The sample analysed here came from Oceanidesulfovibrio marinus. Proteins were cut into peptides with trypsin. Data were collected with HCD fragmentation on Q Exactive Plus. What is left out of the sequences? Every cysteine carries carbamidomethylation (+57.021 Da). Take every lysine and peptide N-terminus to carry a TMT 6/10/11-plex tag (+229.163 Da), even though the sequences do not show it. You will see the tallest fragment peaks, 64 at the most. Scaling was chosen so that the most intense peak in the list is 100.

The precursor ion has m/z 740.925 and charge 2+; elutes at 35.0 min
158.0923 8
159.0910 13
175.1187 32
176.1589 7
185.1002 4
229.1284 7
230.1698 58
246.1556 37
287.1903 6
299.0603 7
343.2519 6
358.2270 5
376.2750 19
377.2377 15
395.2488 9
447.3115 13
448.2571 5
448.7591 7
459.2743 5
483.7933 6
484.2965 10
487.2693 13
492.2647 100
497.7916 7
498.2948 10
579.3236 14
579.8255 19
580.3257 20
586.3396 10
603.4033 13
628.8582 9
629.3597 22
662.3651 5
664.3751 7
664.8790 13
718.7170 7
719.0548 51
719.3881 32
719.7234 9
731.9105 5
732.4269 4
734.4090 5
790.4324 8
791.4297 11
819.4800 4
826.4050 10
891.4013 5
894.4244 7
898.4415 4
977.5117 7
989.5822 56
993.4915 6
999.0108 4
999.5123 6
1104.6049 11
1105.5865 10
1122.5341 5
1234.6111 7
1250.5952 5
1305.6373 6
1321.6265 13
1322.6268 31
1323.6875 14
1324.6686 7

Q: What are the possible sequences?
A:
- FN[+0.9840]GLSEGVAK 99%

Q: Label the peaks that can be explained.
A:
376.2750,y1
447.3115,y2
603.4033,y4
819.4800,y6
989.5822,y8
1104.6049,y9
377.2377,b1
492.2647,b2
662.3651,b4
731.9105,p-18(2+)
230.1698,cleaved tag

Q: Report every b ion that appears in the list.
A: b1, b2 and b4.

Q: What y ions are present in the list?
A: y1, y2, y4, y6, y8 and y9.

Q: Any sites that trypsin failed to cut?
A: The peptide contains none.

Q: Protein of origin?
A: Dystroglycan-type cadherin-like domain-containing protein (E8L03_03300, A0ABX6NBN9), residues 2626 to 2635; the same sequence is also encoded elsewhere (other genes: 1).